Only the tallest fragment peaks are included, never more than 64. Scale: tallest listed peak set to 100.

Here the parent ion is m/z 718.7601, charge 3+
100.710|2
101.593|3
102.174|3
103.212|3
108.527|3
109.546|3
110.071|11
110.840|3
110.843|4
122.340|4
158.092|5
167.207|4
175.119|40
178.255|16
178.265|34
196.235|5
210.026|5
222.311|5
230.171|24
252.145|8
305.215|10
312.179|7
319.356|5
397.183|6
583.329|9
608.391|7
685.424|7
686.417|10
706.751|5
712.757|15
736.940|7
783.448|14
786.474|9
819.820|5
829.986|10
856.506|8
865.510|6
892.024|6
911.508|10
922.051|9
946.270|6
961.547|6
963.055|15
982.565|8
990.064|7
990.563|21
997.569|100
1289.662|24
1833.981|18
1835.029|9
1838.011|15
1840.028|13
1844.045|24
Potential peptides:
1. [TMTpro]-KK[TMTpro]GSSFQTVSALHR, very likely, 90%
2. K[TMTpro]K[TMTpro]GSSFQTVSALHR, long shot, 5%
The fragments leave the site open.
Modified residues: a TMTpro tag on the N-terminus and a TMTpro tag on K2
Chemical formula: C83[13C]14H162N24[15N]4O26
Calculated monoisotopic mass: 2153.2566 Da
Error: +0.9 ppm
Explained intensity: 33%
Cleavages seen: 9 of 13
Peak labels for the first candidate: 110.071 immonium H, 158.092 y1-NH3, 175.119 y1, 305.215 intact tag, 312.179 y2, 583.329 y5, 686.417 b7++, 712.757 precursor-H2O+++, 736.940 b8++, 783.448 y7, 786.474 b9++, 829.986 b10++, 856.506 b11-H2O++, 865.510 b11++, 911.508 y8, 922.051 b12++, 1289.662 y12

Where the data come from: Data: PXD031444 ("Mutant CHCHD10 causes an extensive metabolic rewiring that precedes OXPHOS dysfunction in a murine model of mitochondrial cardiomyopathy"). Derived from Mus musculus. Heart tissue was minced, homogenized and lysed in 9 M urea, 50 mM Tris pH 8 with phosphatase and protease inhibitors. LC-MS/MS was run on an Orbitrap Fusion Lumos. Experimental condition: material: heart. Enzyme: trypsin. MS2 spectra: HCD, acquired on Orbitrap Fusion Lumos.